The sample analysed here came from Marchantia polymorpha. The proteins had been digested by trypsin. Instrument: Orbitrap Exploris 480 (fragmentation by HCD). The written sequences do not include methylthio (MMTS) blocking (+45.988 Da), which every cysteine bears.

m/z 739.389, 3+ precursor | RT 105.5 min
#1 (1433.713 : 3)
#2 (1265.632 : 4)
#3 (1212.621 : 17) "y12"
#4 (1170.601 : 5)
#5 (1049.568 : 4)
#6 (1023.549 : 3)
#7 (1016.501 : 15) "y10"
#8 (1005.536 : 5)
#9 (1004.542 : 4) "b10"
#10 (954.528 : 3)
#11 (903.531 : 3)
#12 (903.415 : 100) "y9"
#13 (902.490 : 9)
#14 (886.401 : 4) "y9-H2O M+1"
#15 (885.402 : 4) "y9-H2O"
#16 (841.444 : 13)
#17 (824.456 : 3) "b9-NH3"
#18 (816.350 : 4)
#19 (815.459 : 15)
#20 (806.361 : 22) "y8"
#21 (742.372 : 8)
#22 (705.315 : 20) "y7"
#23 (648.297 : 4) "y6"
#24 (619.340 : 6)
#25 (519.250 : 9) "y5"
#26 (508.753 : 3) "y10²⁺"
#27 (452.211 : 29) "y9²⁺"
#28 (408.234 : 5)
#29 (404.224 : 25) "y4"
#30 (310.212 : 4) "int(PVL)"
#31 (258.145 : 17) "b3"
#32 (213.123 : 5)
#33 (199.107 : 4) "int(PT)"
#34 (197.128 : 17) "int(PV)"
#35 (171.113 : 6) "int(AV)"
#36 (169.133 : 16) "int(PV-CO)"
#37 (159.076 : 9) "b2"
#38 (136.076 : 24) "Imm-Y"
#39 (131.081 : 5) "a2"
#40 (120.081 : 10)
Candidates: {"SAVLNSLVGYPVLPTGEN[Deamidated]GATR": "strong"}
Molecular formula: C97H158N26O33 | Monoisotopic mass: 2215.1485 Da | From protein: dynamin GTPase (AXG93_1838s1110, A0A176WGT2) | Protein's organism: Marchantia polymorpha | Order not shown by the fragments: S1-A2, L4-Y10, P11-V12, G19-R22